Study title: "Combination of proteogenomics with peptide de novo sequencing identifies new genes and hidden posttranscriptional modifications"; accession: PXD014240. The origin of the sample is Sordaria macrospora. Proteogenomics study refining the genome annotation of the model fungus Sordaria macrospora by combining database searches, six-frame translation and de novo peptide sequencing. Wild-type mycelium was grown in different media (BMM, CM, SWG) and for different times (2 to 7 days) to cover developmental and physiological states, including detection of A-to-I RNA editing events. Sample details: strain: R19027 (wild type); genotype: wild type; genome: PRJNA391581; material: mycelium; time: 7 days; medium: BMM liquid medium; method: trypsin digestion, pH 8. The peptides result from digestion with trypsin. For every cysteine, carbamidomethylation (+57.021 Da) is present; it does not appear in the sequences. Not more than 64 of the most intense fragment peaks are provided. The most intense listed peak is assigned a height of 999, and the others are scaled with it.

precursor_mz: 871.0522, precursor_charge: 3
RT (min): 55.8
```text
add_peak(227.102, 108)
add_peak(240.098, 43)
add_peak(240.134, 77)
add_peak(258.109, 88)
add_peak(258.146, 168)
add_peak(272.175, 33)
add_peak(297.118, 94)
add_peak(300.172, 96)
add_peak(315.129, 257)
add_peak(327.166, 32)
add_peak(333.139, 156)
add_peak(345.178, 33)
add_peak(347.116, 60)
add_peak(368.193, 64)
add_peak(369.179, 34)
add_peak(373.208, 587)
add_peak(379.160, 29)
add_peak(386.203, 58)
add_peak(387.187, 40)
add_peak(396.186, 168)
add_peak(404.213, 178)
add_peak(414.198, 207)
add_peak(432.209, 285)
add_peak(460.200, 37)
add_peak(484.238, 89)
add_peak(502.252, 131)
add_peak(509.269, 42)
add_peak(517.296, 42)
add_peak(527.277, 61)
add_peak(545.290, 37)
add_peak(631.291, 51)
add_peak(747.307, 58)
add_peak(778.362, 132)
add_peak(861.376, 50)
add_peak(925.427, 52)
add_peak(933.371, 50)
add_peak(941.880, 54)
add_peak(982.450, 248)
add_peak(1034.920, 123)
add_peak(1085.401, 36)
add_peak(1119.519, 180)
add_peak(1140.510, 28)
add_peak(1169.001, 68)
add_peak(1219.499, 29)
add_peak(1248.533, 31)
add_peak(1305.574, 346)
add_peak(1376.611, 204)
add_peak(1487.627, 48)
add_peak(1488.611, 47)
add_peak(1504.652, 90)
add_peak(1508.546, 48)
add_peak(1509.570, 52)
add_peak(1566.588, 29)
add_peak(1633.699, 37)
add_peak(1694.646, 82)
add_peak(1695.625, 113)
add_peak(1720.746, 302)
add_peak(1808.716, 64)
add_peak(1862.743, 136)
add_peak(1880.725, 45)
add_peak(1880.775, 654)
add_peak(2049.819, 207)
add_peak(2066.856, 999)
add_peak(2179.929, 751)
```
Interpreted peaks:
y3: 373.208
y4: 502.252
y5: 631.291
y6: 778.362
y7: 925.427
y8: 982.450
y9: 1119.519
y11: 1305.574
y12: 1376.611
y13: 1504.652
y14: 1633.699
y15: 1720.746
y16: 1880.775
y17: 2066.856
y18: 2179.929
b4: 333.139
b5: 432.209
b6: 545.290
y2-H2O: 258.146
y4-H2O: 484.238
y13-NH3: 1487.627
y16-H2O: 1862.743
y17-NH3: 2049.819
b3-H2O: 258.109
b4-H2O: 315.129
b5-H2O: 414.198
b6-H2O: 527.277
a5: 404.213
a6: 517.296
internal-EP: 227.102
internal-IW-CO: 272.175
internal-IW: 300.172
internal-STGV: 345.178
internal-WC: 347.116
internal-IWC: 460.200
Best hit: SSTGVIWCSEQAGEHGFFEEPEK (prob. 99%)
Precursor mass error: +0.6 ppm | Matched intensity: 81% | Bonds covered: 16 of 22 | Taxon: Sordaria macrospora | Observed mass: 2610.135 Da